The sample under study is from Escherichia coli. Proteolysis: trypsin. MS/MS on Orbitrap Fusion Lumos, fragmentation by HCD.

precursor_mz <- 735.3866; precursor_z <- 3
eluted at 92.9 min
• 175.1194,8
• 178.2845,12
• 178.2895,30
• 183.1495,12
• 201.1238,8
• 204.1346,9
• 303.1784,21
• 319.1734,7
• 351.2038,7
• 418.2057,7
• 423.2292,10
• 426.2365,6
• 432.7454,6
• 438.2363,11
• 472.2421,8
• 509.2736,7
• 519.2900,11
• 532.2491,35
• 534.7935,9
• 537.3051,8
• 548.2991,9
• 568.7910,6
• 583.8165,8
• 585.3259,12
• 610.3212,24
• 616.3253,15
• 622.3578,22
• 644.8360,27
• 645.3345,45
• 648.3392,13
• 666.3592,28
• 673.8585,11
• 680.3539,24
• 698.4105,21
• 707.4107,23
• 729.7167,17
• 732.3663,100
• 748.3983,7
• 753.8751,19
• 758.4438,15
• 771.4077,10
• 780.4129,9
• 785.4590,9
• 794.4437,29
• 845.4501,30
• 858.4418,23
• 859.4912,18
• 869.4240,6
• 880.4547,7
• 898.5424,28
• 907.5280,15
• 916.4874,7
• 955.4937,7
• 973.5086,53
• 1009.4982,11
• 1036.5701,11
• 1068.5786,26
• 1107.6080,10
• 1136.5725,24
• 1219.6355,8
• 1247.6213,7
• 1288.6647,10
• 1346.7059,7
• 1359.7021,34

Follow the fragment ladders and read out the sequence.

Neutral precursor mass: 2203.138 Da, from m/z 735.3866 at charge 3+.

y ions: C-terminus first, starting mass water plus a proton (19.018):
y1 175.1194: +156.1016 = R
y2 303.1784: +128.0590 = Q
y3 418.2057: +115.0273 = D
y4 532.2491: +114.0434 = N
y5 645.3345: +113.0854 = L/I
y6 732.3663: +87.0318 = S
y7 845.4501: +113.0838 = L/I
y8 916.4874: +71.0373 = A
y9 973.5086: +57.0212 = G
y10 1136.5725: +163.0639 = Y
y12 1346.7059: +210.1334 = possibly L/I + P
From the last y ion to the whole peptide (MH+): 857.44 = a gap, not read here

b ions, from the N-terminus, starting at a proton (1.007):
b(n) 472.2421: +471.2348 = a gap, not read here
b(n) 585.3259: +113.0838 = L/I
b(n) 698.4105: +113.0846 = L/I
b(n) 858.4418: +160.0313 = C(+57.02)
b(n) 955.4937: +97.0519 = P
b(n) 1068.5786: +113.0849 = L/I
b(n) 1288.6647: +220.0861 = possibly G + Y
b(n) 1359.7021: +71.0374 = A

Result: {471.2348}LLC[Carbamidomethyl]PLYGALSLNDQR, incomplete where a mass is shown. Each L may be isoleucine.

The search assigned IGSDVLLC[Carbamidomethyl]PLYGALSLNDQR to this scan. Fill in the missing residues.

471.2348 Da is IGSDV, whose residues add up to 471.233.
Total: 2203.131 Da calculated, 2203.138 Da from the precursor.

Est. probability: 0.99
Ions assigned:
175.1194 → y1
201.1238 → int(LS)
303.1784 → y2
418.2057 → y3
423.2292 → y7^2
472.2421 → b5
532.2491 → y4
568.7910 → y10^2
585.3259 → b6
616.3253 → y11-H2O^2
645.3345 → y5
673.8585 → y12^2
698.4105 → b7
729.7167 → prec-NH3^3
732.3663 → y6
753.8751 → y13^2
845.4501 → y7
858.4418 → b8
916.4874 → y8
955.4937 → b9
973.5086 → y9
1068.5786 → b10
1136.5725 → y10
1288.6647 → b12
1346.7059 → y12
1359.7021 → b13